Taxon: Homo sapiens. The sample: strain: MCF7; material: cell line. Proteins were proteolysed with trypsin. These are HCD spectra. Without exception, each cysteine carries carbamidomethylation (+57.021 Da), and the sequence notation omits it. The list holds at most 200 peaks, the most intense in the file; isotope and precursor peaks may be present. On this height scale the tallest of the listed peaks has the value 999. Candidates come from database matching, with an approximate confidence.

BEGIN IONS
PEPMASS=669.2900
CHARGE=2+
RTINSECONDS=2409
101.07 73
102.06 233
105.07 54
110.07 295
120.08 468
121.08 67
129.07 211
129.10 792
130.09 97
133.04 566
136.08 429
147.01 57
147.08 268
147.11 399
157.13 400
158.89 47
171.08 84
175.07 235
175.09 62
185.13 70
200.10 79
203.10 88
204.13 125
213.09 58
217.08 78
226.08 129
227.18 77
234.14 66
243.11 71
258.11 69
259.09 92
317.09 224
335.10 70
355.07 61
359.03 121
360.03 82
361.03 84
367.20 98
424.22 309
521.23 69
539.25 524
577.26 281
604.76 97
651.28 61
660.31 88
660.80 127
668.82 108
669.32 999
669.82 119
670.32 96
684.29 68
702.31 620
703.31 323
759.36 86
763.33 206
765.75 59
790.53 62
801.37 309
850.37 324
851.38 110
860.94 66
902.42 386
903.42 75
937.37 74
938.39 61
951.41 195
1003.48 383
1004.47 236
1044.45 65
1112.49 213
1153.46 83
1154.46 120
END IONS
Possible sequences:
1) SSCTTVYN[Deamidated]GYGK | 99%
PTMs: deamidation on N8; Precursor error: +3.7 ppm; Source protein: Fibronectin type III domain-containing protein 3B (FNDC3B, Q53EP0); Position in protein: 216-227; Species: Homo sapiens; Neutral mass: 1336.565 Da; Order not shown by the fragments: none
Peak identities: 147.11 y_1, 204.13 y_2, 367.20 y_3, 424.22 y_4, 539.25 y_5, 702.31 y_6, 801.37 y_7, 902.42 y_8, 1003.48 y_9, 175.07 b_2, 335.10 b_3, 129.10 y_1-H2O, 130.09 y_1-NH3, 317.09 b_3-H2O, 147.08 a_2, 133.04 imm(C(cam)), 136.08 imm(Y), 703.31 y_6+i